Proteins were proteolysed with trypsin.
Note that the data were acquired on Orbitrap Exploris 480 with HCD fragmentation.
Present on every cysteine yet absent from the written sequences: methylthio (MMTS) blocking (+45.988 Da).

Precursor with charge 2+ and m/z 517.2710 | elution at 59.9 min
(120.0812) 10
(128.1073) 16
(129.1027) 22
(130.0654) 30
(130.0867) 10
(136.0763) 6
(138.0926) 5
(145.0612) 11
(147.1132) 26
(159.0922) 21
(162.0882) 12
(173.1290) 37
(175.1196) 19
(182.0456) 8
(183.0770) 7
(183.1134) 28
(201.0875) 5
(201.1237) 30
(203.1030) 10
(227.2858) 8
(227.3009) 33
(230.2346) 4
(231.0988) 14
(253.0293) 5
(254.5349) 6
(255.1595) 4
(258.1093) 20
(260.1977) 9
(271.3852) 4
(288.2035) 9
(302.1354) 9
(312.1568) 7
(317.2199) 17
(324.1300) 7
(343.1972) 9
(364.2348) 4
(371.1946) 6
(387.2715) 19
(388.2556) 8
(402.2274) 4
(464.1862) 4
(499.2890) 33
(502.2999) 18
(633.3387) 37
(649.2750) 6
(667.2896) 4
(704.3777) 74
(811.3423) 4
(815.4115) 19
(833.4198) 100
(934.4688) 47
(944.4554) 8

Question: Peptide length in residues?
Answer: Its length is 9 residues.

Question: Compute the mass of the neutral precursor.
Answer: Take the m/z, subtract 1.00728, multiply what remains by 2, and you get 1032.527 Da.

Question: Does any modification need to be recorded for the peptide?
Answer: No, none.

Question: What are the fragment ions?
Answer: 175.1196 -> y1; 288.2035 -> y2; 387.2715 -> y3; 502.2999 -> y4; 633.3387 -> y5; 704.3777 -> y6; 833.4198 -> y7; 934.4688 -> y8; 201.1237 -> b2; 815.4115 -> y7-H2O; 183.1134 -> b2-H2O; 312.1568 -> b3-H2O; 173.1290 -> a2; 183.0770 -> internal-EA-H2O; 201.0875 -> internal-EA; 203.1030 -> internal-TE-CO; 231.0988 -> internal-TE; 302.1354 -> internal-TEA

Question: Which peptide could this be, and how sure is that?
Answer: VTEAMDVLR, firm, 99%